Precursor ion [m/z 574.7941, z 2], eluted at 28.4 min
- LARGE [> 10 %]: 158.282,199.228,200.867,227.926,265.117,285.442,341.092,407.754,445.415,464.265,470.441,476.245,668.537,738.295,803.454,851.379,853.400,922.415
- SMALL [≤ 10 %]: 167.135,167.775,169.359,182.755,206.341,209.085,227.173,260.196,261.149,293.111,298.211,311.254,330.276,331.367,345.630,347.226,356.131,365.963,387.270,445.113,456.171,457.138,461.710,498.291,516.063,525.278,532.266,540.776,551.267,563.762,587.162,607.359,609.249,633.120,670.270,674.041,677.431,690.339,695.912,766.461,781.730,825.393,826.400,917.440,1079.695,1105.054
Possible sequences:
1) LIALEQ[Deamidated]DM[Oxidation]AK, toss-up, 40%
2) none of these, toss-up, 60%
Fragment ions: 227.17 -> b2; 298.21 -> b3; 461.71 -> y8(2+); 609.25 -> y5; 738.30 -> y6; 851.38 -> y7; 922.42 -> y8

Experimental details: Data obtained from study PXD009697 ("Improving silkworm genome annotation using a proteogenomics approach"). The biological source of the sample is Bombyx mori. Digested with trypsin. The measurements were made on LTQ Orbitrap.